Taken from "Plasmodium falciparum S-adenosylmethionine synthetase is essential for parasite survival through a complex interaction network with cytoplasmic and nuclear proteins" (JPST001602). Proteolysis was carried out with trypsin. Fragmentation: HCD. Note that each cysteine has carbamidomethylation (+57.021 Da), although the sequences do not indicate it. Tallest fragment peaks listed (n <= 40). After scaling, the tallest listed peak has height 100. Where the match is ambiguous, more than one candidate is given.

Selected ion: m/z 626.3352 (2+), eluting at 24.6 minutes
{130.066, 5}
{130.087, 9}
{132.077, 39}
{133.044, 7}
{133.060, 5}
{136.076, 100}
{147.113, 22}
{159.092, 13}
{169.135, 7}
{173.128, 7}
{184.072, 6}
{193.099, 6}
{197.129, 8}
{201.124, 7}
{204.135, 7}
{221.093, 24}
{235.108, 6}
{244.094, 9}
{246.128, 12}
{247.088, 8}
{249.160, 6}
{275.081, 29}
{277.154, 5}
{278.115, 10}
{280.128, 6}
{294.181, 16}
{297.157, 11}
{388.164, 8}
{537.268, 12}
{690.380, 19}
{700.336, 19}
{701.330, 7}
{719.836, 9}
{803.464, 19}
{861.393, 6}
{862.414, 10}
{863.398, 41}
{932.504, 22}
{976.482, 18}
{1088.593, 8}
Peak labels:
130.087 → y(1)-NH3
136.076 → imm(Y)
147.113 → y(1)
193.099 → a(2)
221.093 → b(2)
690.380 → y(6)
803.464 → y(7)
932.504 → y(8)
1088.593 → y(10)
Candidate: YGVEINQSTLK (secure, 99%)
Mods: none
Molecular formula: C55H90N14O19
Calculated monoisotopic mass: 1250.6507 Da
Precursor mass error: +4.1 ppm
Matched intensity: 39%
Bonds covered: 6 of 10
Measured neutral mass: 1250.656 Da
Order not shown by the fragments: N6-L10
Likely also present: NCIYYNEFK, charge 2, m/z 625.78; its peaks: b(2) 275.081, y(2) 294.181, b(3) 388.164, y(4) 537.268, y(5) 700.336, y(6) 863.398, y(7) 976.482